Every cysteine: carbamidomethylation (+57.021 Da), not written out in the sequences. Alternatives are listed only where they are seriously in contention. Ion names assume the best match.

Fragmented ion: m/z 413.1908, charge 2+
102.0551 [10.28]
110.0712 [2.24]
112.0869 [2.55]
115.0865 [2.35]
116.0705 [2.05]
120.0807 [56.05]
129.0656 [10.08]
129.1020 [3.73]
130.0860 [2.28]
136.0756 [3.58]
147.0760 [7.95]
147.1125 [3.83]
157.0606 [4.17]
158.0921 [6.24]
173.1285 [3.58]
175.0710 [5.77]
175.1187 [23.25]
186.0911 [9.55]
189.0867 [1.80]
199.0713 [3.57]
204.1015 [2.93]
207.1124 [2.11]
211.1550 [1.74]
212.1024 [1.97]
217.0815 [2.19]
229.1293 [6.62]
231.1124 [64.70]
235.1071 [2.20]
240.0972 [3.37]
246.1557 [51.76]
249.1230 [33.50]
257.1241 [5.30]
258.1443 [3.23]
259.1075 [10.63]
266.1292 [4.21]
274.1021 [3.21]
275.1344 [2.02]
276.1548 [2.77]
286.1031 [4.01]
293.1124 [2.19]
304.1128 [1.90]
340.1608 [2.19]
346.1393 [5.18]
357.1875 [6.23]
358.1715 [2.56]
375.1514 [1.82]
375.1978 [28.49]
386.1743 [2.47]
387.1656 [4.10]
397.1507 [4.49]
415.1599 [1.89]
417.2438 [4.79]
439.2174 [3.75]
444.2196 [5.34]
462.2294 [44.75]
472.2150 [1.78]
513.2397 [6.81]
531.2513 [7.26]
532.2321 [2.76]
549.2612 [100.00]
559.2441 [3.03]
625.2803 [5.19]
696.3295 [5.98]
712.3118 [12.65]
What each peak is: 175.12 (y1 +R), 246.16 (y2 +A), 375.20 (y3 +E), 462.23 (y4 +S), 549.26 (y5 +S), 275.13 (y5++), 696.33 (y6 +F), 158.09 (y1-NH3), 229.13 (y2-NH3), 357.19 (y3-H2O), 358.17 (y3-NH3), 444.22 (y4-H2O), 531.25 (y5-H2O), 532.23 (y5-NH3), 266.13 (y5-H2O++), 259.11 (b2-H2O), 346.14 (b3-H2O), 102.06 (a1), 249.12 (a2), 147.08 (internal-SS-CO), 157.06 (internal-SS-H2O), 175.07 (internal-SS), 189.09 (internal-SE-CO), 199.07 (internal-SE-H2O), 207.11 (internal-FS-CO), 217.08 (internal-SE), 235.11 (internal-FS), 286.10 (internal-SSE-H2O), 304.11 (internal-SSE), 375.15 (internal-SSEA), 112.09 (R-NH3 immonium), 120.08 (F immonium)
Top candidate: EFSSEAR (confidence 0.99)
Chemical formula: C34H52N10O14
Bond coverage: 6 of 6
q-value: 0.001
Protein match: Heat shock protein 75 kDa, mitochondrial (TRAP1, Q12931)
Order taken from the database: none

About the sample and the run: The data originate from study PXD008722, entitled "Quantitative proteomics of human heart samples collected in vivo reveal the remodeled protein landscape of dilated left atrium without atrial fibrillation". Species of origin: Homo sapiens. Sample conditions: material: right atrium biopsy; clinical group: mitral valve regurgitation; fraction: 4. The digestion used trypsin. The mass spectrometer used was Q Exactive, with HCD as the fragmentation method.